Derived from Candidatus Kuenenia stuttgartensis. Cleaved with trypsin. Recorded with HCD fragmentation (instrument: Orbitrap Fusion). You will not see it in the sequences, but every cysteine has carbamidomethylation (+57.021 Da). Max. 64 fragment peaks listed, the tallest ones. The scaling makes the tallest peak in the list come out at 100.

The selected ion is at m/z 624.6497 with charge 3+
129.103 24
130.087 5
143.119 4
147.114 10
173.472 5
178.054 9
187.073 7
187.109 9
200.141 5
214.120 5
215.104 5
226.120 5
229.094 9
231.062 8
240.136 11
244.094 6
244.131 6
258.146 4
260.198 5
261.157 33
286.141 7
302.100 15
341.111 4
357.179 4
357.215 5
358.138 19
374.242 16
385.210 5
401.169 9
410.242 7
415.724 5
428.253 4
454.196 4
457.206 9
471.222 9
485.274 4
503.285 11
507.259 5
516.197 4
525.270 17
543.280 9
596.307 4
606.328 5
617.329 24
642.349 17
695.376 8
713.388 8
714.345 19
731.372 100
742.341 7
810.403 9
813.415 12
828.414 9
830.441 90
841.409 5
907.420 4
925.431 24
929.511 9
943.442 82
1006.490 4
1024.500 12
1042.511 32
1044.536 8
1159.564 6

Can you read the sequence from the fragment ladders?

At charge 3+, a precursor m/z of 624.6497 gives a neutral mass of 1870.927 Da.

y series, C-terminal residue first, counted from water plus a proton (19.018):
y1 147.114: +128.096 = K
y2 261.157: +114.043 = N
y3 374.242: +113.085 = L/I
y4 503.285: +129.043 = E
y5 617.329: +114.044 = N
y6 731.372: +114.043 = N
y7 830.441: +99.069 = V
y8 929.511: +99.070 = V
y9 1044.536: +115.025 = D
y10 1159.564: +115.028 = D
Subtract the last y ion from the whole peptide (MH+): 712.37 = residues not identified by this step

b ladder, read from the N-terminal end, beginning with a proton (1.007):
b2 258.146: +257.139 = possibly E + K, or R + T (order not shown)
b4 428.253: +170.107 = possibly A + V, or G + L/I (order not shown)
b5 543.280: +115.027 = D
b6 642.349: +99.069 = V
b7 713.388: +71.039 = A
b8 828.414: +115.026 = D
b9 943.442: +115.028 = D
b10 1042.511: +99.069 = V

Partial sequence: {257.139}{170.107}DVADDVVNNELNK. Each L may be isoleucine.

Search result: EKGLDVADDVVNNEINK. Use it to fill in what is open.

- EK: calculated 257.138, observed 257.139
- GL: calculated 170.106, observed 170.107
The peptide's calculated mass is 1870.927 Da.

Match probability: 0.99
Peaks accounted for: 129.103: y1-H2O, 130.087: y1-NH3, 147.114: y1, 187.073: int. AD, 187.109: int. DV-CO, 214.120: int. VN, 215.104: int. DV, 229.094: int. NN, 231.062: int. DD, 240.136: b2-H2O, 244.094: int. NE, 244.131: y2-NH3, 258.146: b2, 261.157: y2, 286.141: int. GLD, 302.100: int. ADD, 357.179: int. NEI, 357.215: y3-NH3, 358.138: int. NNE, 374.242: y3, 385.210: int. GLDV, 401.169: int. DVAD, 410.242: b4-H2O, 415.724: y7++, 428.253: b4, 457.206: int. VNNE, 471.222: int. NNEI, 485.274: y4-H2O, 503.285: y4, 525.270: b5-H2O, 543.280: b5, 617.329: y5, 642.349: b6, 695.376: b7-H2O, 713.388: b7, 714.345: y6-NH3, 731.372: y6, 810.403: b8-H2O, 813.415: y7-NH3, 828.414: b8, 830.441: y7, 925.431: b9-H2O, 929.511: y8, 943.442: b9, 1024.500: b10-H2O, 1042.511: b10, 1044.536: y9, 1159.564: y10